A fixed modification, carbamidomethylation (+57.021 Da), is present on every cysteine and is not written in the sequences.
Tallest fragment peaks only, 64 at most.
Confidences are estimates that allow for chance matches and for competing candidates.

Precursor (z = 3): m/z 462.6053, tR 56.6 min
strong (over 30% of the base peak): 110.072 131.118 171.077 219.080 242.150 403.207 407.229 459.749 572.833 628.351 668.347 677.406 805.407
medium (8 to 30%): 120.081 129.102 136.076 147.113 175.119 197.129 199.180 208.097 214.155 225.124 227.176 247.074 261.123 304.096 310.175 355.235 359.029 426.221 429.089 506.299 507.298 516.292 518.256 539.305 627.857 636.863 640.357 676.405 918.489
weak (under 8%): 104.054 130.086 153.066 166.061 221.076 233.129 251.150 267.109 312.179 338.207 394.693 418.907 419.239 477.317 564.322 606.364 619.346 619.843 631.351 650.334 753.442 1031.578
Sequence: LQLLIHELNHR - 99%
Modifications: none
Monoisotopic mass: 1384.7939 Da
Precursor error: +0.1 ppm
Bond coverage: 10 of 10
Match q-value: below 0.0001
Observed mass: 1384.794 Da
Residues whose order the peaks leave open: none
Annotated peaks: 110.072 (H immonium) | 175.119 (y(1)) | 199.180 (int LL-28) | 214.155 (a(2)) | 225.124 (b(2)-17) | 227.176 (int LL) | 242.150 (b(2)) | 251.150 (int IH) | 267.109 (int HE) | 312.179 (y(2)) | 338.207 (b(3)-17) | 355.235 (b(3)) | 394.693 (y(6)-17(2+)) | 403.207 (y(6)(2+)) | 426.221 (y(3)) | 459.749 (y(7)(2+)) | 477.317 (int LLIH) | 516.292 (y(8)(2+)) | 539.305 (y(4)) | 564.322 (y(9)-17(2+)) | 572.833 (y(9)(2+)) | 627.857 (y(10)-18(2+)) | 628.351 (y(10)-17(2+)) | 636.863 (y(10)(2+)) | 650.334 (y(5)-18) | 668.347 (y(5)) | 805.407 (y(6)) | 918.489 (y(7)) | 1031.578 (y(8))
Looks chimeric with: DMGLVPYK/2 at m/z 461.74, with 147.113 (y(1)) | 247.074 (b(2)) | 304.096 (b(3)) | 310.175 (y(2)) | 407.229 (y(3)) | 506.299 (y(4)) | 676.405 (y(6))

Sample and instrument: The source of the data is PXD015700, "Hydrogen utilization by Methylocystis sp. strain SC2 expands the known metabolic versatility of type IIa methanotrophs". Organism of origin: Methylocystis hydrogenophila. Conditions of this sample: strain: SC2; material: cells. Digestion was done with trypsin. For these measurements the instrument was Q Exactive.